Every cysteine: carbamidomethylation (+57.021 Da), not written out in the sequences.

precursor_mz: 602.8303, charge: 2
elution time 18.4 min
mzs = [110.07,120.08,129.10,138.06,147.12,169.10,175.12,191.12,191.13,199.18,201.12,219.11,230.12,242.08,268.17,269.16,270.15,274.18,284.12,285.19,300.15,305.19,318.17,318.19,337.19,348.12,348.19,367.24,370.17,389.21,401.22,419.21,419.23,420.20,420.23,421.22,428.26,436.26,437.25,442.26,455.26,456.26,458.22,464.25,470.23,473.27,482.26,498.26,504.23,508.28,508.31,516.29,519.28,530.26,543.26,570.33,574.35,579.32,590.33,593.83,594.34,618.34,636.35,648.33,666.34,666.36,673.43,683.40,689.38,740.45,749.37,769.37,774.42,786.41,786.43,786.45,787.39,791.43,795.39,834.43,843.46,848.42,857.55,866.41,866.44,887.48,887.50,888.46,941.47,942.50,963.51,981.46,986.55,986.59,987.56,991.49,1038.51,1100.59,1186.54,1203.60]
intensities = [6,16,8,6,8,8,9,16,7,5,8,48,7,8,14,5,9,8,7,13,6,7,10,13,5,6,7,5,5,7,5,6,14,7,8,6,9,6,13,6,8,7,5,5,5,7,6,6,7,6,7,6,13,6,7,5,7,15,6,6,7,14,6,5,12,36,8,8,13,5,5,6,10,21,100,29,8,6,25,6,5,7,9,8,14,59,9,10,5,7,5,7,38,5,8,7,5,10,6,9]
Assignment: AFVTPAVVDASK [confident]
Molecular formula: C55H89N13O17
Theoretical neutral mass: 1203.6499 Da
Mass error: -3.2 ppm
Intensity explained: 37%
Backbone bonds with an ion: 7 of 11
Neutral mass: 1203.646 Da
Peak assignments: 120.08: immonium F, 129.10: y1-H2O+, 191.12: a2+, 219.11: b2+, 268.17: int(PAV), 270.15: int(TPA), 305.19: y3+, 348.19: int(FVT), 401.22: b4-H2O+, 419.23: b4+, 482.26: int(PAVVD), 516.29: b5+, 519.28: y5+, 593.83: parent-H2O++, 618.34: y6+, 689.38: y7+, 786.43: y8+, 887.48: y9+, 986.55: y10+

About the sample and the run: In terms of species, the sample is from Taenia hydatigena. The peptides result from digestion with trypsin. Mass spectrometer used: TripleTOF 5600.